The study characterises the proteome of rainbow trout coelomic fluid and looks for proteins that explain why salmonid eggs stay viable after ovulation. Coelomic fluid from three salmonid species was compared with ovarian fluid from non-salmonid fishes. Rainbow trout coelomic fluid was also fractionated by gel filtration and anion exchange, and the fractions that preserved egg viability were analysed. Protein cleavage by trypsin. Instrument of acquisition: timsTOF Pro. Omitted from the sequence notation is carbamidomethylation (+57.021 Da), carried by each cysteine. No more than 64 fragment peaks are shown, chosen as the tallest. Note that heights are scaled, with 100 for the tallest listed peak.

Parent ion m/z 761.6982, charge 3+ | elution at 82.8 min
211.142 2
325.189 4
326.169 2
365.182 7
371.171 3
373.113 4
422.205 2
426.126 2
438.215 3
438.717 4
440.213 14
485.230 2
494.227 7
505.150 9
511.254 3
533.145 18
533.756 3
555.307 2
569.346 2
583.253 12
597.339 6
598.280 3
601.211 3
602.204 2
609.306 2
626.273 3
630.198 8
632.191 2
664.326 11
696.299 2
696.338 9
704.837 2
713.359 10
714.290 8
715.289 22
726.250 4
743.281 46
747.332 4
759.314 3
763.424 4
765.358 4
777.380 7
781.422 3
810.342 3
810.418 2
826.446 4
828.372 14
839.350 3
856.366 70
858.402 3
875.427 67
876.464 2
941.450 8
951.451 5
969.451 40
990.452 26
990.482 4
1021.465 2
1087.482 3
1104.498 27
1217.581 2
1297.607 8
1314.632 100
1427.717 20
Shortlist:
  CPDCPILLPLNDPNGLESMK: confident
Molecular formula: C97H159N25O32S3; Theoretical neutral mass: 2282.0745 Da; Precursor error: -0.8 ppm; Measured neutral mass: 2282.073 Da; Residues the ladder does not order: C1-D3, P13-N14, G15-L16, S18-K20
Explained peaks:
211.142 → internal PI
325.189 → internal PLN
365.182 → y3
371.171 → internal CPI
373.113 → b3
438.215 → y8²⁺
440.213 → internal PLND
494.227 → y4
505.150 → a4
533.145 → b4
583.253 → internal PDCPI
598.280 → internal PNGLES
602.204 → a5
630.198 → b5
664.326 → y6
696.338 → internal PDCPIL
715.289 → a6
743.281 → b6
828.372 → a7
856.366 → b7
858.402 → y8-NH3
875.427 → y8
941.450 → a8
951.451 → b8-H2O
969.451 → b8
990.452 → y9
1087.482 → y10-NH3
1104.498 → y10
1217.581 → y11
1297.607 → y12-NH3
1314.632 → y12
1427.717 → y13